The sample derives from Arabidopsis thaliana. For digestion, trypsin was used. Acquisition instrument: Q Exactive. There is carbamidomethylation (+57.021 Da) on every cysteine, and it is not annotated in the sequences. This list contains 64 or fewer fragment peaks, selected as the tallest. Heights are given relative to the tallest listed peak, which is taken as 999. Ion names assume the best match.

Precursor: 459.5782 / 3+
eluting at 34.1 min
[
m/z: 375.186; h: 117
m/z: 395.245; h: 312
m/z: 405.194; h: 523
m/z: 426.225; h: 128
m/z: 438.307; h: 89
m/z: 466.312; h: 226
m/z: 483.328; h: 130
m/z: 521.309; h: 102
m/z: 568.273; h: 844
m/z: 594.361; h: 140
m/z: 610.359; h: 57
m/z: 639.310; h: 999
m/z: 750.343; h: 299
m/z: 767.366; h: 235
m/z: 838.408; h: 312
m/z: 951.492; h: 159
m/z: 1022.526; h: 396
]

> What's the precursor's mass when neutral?
1375.713 Da, calculated as (m/z − 1.00728) × 3.

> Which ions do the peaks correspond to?
375.19 y6-18^2, 521.31 b6-18, 568.27 y4, 594.36 int(PLALAQ), 610.36 b7, 639.31 y5, 750.34 y6-17, 767.37 y6, 838.41 y7, 951.49 y8, 1022.53 y9

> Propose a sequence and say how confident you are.
GSPLALAQAYETR, probability 99%

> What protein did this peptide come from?
Porphobilinogen deaminase, chloroplastic (HEMC, Q43316), residues 81 to 93.

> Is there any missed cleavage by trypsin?
None were missed.

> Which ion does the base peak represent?
The annotation at m/z 639.310 is y5, which stands for the last 5 residues (AYETR), charge 1+.